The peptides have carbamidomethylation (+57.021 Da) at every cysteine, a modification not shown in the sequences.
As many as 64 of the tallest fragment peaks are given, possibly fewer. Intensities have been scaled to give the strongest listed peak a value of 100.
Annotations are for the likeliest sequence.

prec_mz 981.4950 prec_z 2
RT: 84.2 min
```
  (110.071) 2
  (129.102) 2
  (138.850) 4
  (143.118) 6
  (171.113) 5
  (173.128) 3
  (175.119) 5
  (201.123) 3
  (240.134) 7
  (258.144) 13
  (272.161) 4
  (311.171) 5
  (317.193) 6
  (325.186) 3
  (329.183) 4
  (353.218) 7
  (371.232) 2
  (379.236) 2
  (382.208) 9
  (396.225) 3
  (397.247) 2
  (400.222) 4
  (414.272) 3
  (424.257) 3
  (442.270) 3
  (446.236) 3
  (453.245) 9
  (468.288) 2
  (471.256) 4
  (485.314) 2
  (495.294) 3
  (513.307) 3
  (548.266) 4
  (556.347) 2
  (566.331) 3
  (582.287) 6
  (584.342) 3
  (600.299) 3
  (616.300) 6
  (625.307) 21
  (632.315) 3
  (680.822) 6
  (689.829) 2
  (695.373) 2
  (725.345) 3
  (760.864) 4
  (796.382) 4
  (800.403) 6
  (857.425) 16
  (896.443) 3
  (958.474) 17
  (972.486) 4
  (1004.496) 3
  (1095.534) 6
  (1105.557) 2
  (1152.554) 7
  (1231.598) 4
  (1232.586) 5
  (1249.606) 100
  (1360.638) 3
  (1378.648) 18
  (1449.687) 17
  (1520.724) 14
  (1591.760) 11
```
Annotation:
175.119	y1
317.193	y3
446.236	y4
632.315	y5
800.403	y7
857.425	y8
958.474	y9
1095.534	y10
548.266	y10++
1152.554	y11
1249.606	y12
625.307	y12++
1378.648	y13
689.829	y13++
1449.687	y14
725.345	y14++
1520.724	y15
760.864	y15++
1591.760	y16
796.382	y16++
896.443	y18++
171.113	b2
258.144	b3
371.232	b4
442.270	b5
513.307	b6
584.342	b7
1105.557	b12
1231.598	y12-H2O
1232.586	y12-NH3
616.300	y12-H2O++
1360.638	y13-H2O
680.822	y13-H2O++
240.134	b3-H2O
353.218	b4-H2O
424.257	b5-H2O
495.294	b6-H2O
566.331	b7-H2O
695.373	b8-H2O
143.118	a2
414.272	a5
556.347	a7
972.486	precursor-H2O++
173.128	internal-IS-CO
201.123	internal-IS
272.161	internal-SIA
110.071	H immonium
Suggested sequence: GISIAAAEPGHTGPAWEAAR
ID confidence: confident, 99%
Elemental formula: C86H132N26O27; Calculated monoisotopic mass: 1960.9755 Da; Mass error: -0.0 ppm; Bonds covered: 16 of 19; Neutral mass: 1960.975 Da

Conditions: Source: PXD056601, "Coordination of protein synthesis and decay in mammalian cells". The origin of the sample is Mus musculus. The digesting enzyme was trypsin. Spectra from Orbitrap Exploris 480, fragmentation method HCD.